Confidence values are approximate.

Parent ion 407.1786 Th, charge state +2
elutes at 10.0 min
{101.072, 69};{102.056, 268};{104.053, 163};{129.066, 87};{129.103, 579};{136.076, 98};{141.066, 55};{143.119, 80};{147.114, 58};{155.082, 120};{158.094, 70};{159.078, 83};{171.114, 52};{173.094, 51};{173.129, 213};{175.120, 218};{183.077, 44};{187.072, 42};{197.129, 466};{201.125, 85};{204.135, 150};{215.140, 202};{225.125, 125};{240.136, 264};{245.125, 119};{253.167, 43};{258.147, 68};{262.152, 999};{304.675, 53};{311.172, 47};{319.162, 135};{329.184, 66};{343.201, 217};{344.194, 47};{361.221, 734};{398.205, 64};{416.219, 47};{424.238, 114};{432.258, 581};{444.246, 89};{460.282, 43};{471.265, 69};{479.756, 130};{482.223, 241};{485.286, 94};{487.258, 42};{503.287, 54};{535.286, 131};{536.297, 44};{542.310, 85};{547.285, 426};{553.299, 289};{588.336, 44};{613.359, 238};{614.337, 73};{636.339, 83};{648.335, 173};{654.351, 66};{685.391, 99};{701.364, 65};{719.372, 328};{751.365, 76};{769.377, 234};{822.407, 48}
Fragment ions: 147.114 -> y1, 204.135 -> y2, 319.162 -> y3, 482.223 -> y4, 129.103 -> y1-H2O, 183.077 -> b2-H2O, 102.056 -> a1, 173.094 -> a2, 104.053 -> imm. M, 136.076 -> imm. Y
Match: EAMYDGK
Match probability: 90%
Modified residues: none | Chemical formula: C34H52N8O13S | Calculated mass: 812.3375 Da | Mass error: +6.4 ppm | Bonds covered: 4 of 6 | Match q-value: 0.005 | Protein match: DNA-directed RNA polymerase subunit beta (rpoB1, Q6LXI9) | Residues: 454-460 | Residues the ladder does not order: E1-M3
Looks chimeric with: ELEKATDAVSR, charge 3, m/z 406.88; its peaks: 175.120 -> y1, 262.152 -> y2, 361.221 -> y3, 432.258 -> y4, 547.285 -> y5, 648.335 -> y6, 719.372 -> y7

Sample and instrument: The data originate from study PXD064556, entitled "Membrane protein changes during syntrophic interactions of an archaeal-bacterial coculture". Species listed for the study: Nitratidesulfovibrio vulgaris str. Hildenborough and Methanococcus maripaludis S2. Conditions of this sample: material: whole cells; medium: CCMA medium, anaerobic, 37 °C; time: stationary phase. The protein sample was treated with trypsin for digestion. Run on Orbitrap Exploris 480, fragmented with HCD.